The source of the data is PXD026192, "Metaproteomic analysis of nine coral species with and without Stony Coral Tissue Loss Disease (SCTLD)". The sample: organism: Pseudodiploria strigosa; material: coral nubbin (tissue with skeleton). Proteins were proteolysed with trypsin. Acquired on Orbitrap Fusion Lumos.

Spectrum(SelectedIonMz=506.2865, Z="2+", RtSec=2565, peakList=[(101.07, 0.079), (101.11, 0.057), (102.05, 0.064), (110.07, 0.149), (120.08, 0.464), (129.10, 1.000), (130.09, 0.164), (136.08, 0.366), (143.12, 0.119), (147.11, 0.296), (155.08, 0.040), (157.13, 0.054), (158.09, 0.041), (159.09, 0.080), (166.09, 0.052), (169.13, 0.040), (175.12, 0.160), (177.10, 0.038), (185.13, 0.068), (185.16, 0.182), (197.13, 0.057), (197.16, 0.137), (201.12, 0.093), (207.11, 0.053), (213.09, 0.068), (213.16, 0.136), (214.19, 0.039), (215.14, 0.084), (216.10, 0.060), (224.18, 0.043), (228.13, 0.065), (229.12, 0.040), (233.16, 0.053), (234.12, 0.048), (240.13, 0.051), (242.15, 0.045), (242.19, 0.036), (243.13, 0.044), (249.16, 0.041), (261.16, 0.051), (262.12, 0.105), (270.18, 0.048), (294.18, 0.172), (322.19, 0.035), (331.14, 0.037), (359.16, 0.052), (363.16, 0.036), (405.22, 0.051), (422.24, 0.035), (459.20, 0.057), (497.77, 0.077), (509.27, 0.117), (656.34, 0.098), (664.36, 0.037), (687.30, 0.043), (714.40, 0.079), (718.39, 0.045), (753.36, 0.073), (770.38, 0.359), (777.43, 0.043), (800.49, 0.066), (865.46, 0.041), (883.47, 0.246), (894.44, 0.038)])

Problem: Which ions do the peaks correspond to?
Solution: 101.07 = immonium Q, 101.11 = a1, 120.08 = immonium F, 129.10 = y1-18, 130.09 = y1-17, 147.11 = y1, 214.19 = a2, 224.18 = b2-18, 242.19 = b2, 294.18 = y2, 363.16 = int(FSQ), 405.22 = y3-17, 422.24 = y3, 497.77 = precursor-17^2, 509.27 = y4, 656.34 = y5, 718.39 = b6, 753.36 = y6-17, 770.38 = y6, 865.46 = b7, 883.47 = y7

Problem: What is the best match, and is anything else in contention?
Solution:
1. KINFSQFK, 99%

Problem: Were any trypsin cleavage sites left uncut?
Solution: The peptide has 1, after K1.

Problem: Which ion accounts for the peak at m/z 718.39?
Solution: It is b6 at m/z 718.39: the first 6 residues (KINFSQ), charge 1+.